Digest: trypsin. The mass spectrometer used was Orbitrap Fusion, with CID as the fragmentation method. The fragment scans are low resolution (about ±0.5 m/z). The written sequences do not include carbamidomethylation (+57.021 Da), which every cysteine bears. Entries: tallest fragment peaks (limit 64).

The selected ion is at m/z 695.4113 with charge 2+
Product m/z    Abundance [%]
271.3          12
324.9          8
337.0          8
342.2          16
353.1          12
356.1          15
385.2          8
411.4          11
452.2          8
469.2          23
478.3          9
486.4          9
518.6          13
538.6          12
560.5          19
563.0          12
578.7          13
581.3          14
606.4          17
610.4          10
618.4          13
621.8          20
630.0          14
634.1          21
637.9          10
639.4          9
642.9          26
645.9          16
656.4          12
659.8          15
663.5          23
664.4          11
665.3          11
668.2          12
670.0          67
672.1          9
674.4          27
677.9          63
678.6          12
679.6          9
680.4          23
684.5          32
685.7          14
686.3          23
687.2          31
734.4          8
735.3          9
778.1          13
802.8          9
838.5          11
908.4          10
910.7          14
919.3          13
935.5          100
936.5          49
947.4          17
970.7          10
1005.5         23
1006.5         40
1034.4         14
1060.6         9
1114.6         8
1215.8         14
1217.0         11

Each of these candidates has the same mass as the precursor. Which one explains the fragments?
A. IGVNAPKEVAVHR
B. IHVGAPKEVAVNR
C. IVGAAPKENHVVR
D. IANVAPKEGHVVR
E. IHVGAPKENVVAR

Choice A, IGVNAPKEVAVHR.

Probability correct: 99%
Fragment annotation:
* 356.1 = a4 or y6++
* 581.3 = y5
* 610.4 = y11++
* 680.4 = b7
* 686.3 = precursor-H2O++
* 687.2 = precursor-NH3++
* 838.5 = y7
* 908.4 = b9
* 935.5 = y8
* 936.5 = y8 isotope
* 1006.5 = y9
* 1060.6 = b11-H2O
* 1215.8 = b12